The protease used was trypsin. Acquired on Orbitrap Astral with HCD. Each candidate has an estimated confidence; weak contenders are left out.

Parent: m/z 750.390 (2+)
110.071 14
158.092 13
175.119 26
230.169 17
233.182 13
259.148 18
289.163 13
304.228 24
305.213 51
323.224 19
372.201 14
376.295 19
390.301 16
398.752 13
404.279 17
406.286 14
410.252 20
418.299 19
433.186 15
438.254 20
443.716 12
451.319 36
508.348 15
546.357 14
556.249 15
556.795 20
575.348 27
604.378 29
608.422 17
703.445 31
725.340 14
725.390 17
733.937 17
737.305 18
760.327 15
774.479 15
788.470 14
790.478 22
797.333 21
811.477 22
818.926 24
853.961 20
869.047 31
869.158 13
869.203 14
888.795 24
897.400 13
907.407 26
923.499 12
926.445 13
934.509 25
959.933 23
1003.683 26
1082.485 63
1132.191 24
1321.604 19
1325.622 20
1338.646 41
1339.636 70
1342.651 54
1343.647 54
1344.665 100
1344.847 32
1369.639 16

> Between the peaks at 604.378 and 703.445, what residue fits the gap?
Gap of 99.067 observed, consistent with residue mass 99.068 for valine (V).

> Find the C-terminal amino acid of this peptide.
Arginine (R).

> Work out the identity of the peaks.
175.119 → y(1) +R
289.163 → y(3) +GG
797.333 → y(7)
1082.485 → y(9) +WV
418.299 → b(1) +[TMTpro]-L
604.378 → b(2) +W
703.445 → b(3) +V
774.479 → b(4) +A
934.509 → b(5) +C[Carbamidomethyl]
158.092 → y(1)-NH3
390.301 → a(1)
305.213 → cleaved tag

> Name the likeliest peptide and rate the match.
[TMTpro]-LWVAC[Carbamidomethyl]YNGGR, confident